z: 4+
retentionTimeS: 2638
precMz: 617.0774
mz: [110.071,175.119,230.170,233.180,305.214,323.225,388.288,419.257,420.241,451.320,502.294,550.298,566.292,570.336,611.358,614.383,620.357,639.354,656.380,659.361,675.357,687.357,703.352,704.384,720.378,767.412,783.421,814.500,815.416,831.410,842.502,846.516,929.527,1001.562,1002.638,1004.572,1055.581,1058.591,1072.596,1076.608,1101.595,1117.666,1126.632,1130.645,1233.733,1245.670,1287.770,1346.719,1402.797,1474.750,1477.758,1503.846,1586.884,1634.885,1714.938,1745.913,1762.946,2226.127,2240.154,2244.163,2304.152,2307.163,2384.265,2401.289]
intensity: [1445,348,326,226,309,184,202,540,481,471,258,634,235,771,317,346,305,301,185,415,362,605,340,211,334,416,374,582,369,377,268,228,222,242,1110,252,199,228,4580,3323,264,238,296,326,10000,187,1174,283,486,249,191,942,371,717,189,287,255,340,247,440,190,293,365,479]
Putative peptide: [+304.2071]-NM[+15.9949]HQMTDGLDK[+304.2071]PGQIR
Confidence: probable, 90%
Also possible: [+304.2071]-NMHQM[+15.9949]TDGLDK[+304.2071]PGQIR, outside chance, 5%
The doubt is over which residue is modified.
PTMs: a TMTpro tag on the N-terminus, oxidation on M2 and a TMTpro tag on K11
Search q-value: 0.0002
Species: Rattus norvegicus
Precursor neutral mass: 2464.280 Da
Assignments (first sequence):
| m/z | ion |
|---|---|
| 110.07 | immonium H |
| 175.12 | y(1) |
| 305.21 | whole tag |
| 419.26 | b(1) |
| 502.29 | b(2)-CH4SO |
| 566.29 | b(2) |
| 570.34 | y(5) |
| 639.35 | b(3)-CH4SO |
| 675.36 | a(3) |
| 703.35 | b(3) |
| 767.41 | b(4)-CH4SO |
| 831.41 | b(4) |
| 1002.64 | y(6) |
| 1117.67 | y(7) |
| 1287.77 | y(9) |
| 1402.80 | y(10) |
| 1503.85 | y(11) |
| 1634.89 | y(12) |
| 1745.91 | y(13)-NH3 |
| 1762.95 | y(13) |

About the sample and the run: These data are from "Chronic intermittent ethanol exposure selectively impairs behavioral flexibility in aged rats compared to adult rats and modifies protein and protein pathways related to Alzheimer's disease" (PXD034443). The origin of the sample is Rattus norvegicus. Sample details: material: hippocampus; time: aged (70 weeks old at start); tmt mix: ethanol gavage and water gavage rats; fraction: 4. Digestion was done with trypsin. Tandem mass spectra were obtained on Q Exactive HF.